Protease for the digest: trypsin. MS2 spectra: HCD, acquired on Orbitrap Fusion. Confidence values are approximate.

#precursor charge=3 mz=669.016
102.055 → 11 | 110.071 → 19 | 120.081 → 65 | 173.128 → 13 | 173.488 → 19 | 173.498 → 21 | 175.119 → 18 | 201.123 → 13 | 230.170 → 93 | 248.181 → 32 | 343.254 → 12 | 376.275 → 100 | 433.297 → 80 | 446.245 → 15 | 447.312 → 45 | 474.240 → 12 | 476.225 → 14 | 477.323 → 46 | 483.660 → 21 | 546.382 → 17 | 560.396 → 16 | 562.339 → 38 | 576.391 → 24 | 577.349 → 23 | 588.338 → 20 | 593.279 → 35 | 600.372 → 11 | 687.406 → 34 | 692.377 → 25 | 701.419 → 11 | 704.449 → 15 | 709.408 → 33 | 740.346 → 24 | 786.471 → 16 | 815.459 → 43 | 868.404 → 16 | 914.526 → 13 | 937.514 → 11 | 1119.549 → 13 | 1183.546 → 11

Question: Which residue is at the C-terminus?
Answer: K = lysine.

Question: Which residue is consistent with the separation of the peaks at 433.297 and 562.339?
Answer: A gap of 129.042 fits glutamate (E), residue mass 129.043.

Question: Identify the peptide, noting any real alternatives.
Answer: [TMT6plex]-TDM[Oxidation]FQTVDLFEGK[TMT6plex], probability 99%

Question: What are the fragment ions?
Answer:
m/z 376.28: y(1)
m/z 433.30: y(2)
m/z 562.34: y(3)
m/z 709.41: y(4)
m/z 937.51: y(6)
m/z 446.25: b(2)
m/z 593.28: b(3)
m/z 740.35: b(4)
m/z 868.40: b(5)
m/z 1183.55: b(8)
m/z 692.38: y(4)-NH3
m/z 1119.55: b(8)-CH4SO
m/z 173.13: internal TV-CO
m/z 201.12: internal TV
m/z 102.06: immonium E
m/z 120.08: immonium F
m/z 230.17: intact tag

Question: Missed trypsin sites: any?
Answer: It has none.

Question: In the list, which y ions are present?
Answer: y1, y2, y3, y4 and y6.

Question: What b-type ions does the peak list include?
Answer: b2, b3, b4, b5 and b8.